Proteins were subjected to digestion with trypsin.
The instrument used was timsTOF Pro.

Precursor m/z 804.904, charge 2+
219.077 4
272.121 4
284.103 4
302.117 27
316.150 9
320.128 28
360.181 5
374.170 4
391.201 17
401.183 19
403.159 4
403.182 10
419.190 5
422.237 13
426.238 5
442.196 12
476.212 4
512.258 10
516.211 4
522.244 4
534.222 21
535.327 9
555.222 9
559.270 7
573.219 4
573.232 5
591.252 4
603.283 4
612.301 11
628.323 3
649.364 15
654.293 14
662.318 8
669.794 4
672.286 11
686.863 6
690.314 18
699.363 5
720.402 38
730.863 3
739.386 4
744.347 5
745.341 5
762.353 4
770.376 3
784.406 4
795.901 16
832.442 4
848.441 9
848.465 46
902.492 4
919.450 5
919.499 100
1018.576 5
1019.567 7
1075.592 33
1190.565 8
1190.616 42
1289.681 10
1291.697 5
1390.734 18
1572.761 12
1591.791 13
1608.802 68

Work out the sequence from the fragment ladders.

Precursor m/z 804.904, charge 2+, neutral mass 1607.793 Da.

From the C-terminus, the y series, with water plus one proton (19.018) as its origin:
y ion 422.237: +403.219 = residues left unassigned
y ion 535.327: +113.090 = L/I
y ion 649.364: +114.037 = N
y ion 720.402: +71.038 = A
y ion 848.465: +128.063 = Q
y ion 919.499: +71.034 = A
y ion 1018.576: +99.077 = V
y ion 1075.592: +57.016 = G
y ion 1190.616: +115.024 = D
y ion 1289.681: +99.065 = V
y ion 1390.734: +101.053 = T
Whole peptide (MH+) minus the last y ion: 218.07 = a mass that would fit A + M(+15.99), or M + S

b series read N-terminus first; origin at a proton (1.007):
b2 219.077: +218.070 = a mass that would fit A + M(+15.99), or M + S
b3 320.128: +101.051 = T
b4 419.190: +99.062 = V
b5 534.222: +115.032 = D
b6 591.252: +57.030 = G
b7 690.314: +99.062 = V

What the steps support is {218.070}TVDGVAQANL{403.219}; they leave the rest open. Any L could be I.

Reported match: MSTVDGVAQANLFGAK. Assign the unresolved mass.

MS accounts for the 218.070 gap (calc. 218.073).
FGAK accounts for the 403.219 gap (calc. 403.222).
Total: 1607.798 Da calculated, 1607.793 Da from the precursor.

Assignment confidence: secure, 99%
Ions assigned:
219.08  b2
302.12  b3-H2O
316.15  int TVD
320.13  b3
391.20  a4
401.18  b4-H2O
403.18  int STVD
419.19  b4
422.24  y4
516.21  b5-H2O
534.22  b5
535.33  y5
573.23  b6-H2O
591.25  b6
649.36  y6
662.32  a7
686.86  y14-H2O^2+
690.31  b7
720.40  y7
730.86  y15-NH3^2+
739.39  y15^2+
795.90  prec-H2O^2+
848.47  y8
919.50  y9
1018.58  y10
1075.59  y11
1190.62  y12
1289.68  y13
1390.73  y14
1608.80  prec